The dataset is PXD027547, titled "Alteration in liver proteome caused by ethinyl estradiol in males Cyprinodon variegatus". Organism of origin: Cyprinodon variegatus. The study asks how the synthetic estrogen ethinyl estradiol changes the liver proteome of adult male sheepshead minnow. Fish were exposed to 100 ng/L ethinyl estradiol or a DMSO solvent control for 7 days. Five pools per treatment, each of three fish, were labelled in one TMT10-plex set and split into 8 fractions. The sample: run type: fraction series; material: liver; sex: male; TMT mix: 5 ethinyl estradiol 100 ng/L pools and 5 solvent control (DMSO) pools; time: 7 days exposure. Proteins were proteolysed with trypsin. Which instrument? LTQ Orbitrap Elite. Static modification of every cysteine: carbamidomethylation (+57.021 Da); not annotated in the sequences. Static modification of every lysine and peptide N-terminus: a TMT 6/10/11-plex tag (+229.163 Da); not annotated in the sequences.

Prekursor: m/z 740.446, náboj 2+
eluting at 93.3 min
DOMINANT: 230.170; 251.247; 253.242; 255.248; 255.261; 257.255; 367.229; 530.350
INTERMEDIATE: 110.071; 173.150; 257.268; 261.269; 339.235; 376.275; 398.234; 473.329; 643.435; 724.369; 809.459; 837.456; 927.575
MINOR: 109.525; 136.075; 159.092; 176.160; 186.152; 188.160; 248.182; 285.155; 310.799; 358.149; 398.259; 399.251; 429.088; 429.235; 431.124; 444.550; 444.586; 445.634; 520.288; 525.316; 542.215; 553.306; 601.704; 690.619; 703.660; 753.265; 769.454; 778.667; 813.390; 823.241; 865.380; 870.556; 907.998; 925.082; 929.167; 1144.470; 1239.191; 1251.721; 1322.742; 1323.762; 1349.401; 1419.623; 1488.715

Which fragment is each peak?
[(110.071, "immonium H"), (159.092, "immonium W"), (230.170, "tag ion"), (285.155, "internal GGGI"), (339.235, "a1"), (358.149, "internal WGGG"), (367.229, "b1"), (376.275, "y1"), (473.329, "y2"), (525.316, "a2"), (530.350, "y3"), (553.306, "b2"), (643.435, "y4"), (724.369, "b5"), (809.459, "a6"), (837.456, "b6"), (870.556, "y7"), (927.575, "y8")]

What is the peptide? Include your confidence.
HWGGGILGPK - 99%

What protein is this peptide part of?
60S ribosomal protein L7a (A0A3Q2E8Q3), residues 244 to 253.